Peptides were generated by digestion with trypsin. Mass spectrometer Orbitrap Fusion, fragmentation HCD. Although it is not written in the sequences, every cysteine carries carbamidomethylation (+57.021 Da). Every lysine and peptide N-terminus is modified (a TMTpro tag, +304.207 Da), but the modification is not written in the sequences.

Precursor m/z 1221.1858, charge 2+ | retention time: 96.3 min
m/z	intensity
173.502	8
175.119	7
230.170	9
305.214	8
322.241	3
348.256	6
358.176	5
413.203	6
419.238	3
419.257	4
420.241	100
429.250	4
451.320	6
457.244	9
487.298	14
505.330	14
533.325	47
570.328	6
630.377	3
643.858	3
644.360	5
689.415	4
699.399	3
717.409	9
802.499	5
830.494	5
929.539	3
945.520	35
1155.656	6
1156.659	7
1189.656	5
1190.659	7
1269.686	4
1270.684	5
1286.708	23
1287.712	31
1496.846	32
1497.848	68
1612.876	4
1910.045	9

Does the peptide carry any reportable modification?
No, nothing to report.

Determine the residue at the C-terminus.
That is arginine (R).

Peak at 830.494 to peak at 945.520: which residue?
Here the gap is 115.026, a match for aspartate (D) with its residue mass of 115.027.

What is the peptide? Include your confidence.
* DLPSLDPLPPYVLTEAQLR [99%]

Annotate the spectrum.
b1+ 420.24
b2+ 533.33
b6+ 945.52
y13+ 1496.85
y11+ isotope 1287.71
y11+ 1286.71
a2+ 505.33
y4+ 487.30
internal-PPYV 457.24
b4+ 717.41
tag ion 305.21
y1+ 175.12
b8+ isotope 1156.66
y10+ isotope 1190.66
internal-PSLD 413.20
b8+ 1155.66
internal-PPYVL 570.33
b5+ 830.49
y10+ 1189.66
a5+ 802.50
y11-NH3+ isotope 1270.68
internal-PPY 358.18
y11++ isotope 644.36
y11-NH3+ 1269.69
a4+ 689.42
b4-H2O+ 699.40
y11++ 643.86
b3+ 630.38
y8+ 929.54

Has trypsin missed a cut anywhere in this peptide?
None were missed.

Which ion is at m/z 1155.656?
The peak at m/z 1155.656 is assigned to b8+, which represents the first 8 residues (DLPSLDPL), charge 1+.

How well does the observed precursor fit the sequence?
Error in ppm: +1.3 (calculated m/z 1221.1842).

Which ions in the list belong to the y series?
y1, y4, y8, y10, y11 and y13.